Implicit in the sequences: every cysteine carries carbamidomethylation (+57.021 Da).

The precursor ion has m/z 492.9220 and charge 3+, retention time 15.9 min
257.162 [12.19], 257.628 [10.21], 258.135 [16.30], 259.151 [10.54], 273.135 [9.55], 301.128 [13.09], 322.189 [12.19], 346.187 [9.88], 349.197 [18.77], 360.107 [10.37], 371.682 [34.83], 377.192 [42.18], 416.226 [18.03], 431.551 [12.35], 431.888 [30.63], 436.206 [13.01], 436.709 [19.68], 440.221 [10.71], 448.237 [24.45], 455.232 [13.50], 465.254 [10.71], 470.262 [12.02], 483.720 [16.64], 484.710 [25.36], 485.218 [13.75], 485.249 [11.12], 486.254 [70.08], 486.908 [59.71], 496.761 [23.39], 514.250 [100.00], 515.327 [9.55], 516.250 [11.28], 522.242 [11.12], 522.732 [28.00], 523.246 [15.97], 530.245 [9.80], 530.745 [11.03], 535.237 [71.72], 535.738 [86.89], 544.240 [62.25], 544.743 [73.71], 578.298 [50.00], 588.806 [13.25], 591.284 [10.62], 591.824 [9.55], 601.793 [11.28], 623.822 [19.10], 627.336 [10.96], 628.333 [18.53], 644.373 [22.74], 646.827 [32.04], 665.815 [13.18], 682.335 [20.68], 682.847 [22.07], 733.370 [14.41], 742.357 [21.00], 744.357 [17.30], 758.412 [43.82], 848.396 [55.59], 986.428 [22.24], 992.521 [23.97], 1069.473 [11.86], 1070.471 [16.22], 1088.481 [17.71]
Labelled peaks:
515.327,y4
644.373,y5 +E
758.412,y6 +N
448.237,y7 2+ +H
992.521,y8 +P
496.761,y8 2+
578.298,y9 2+ +Y
646.827,y10 2+ +H
431.551,y10 3+
682.335,y11 2+ +A
455.232,y11 3+
322.189,b3 +LAH
485.249,b4 +Y
627.336,y5-NH3
Best hit: LAHYPHNENIIR
Match probability: 0.90
Close rivals: n/a
Calculated mass: 1475.7633 Da
Precursor error: -13.0 ppm
Backbone bonds with an ion: 8 of 11
Residues the ladder does not order: N9-R12

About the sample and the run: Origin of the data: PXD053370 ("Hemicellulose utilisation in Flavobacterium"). The analysed material came from Flavobacterium sp. F52. The digesting enzyme was trypsin. These spectra were measured on Orbitrap Fusion.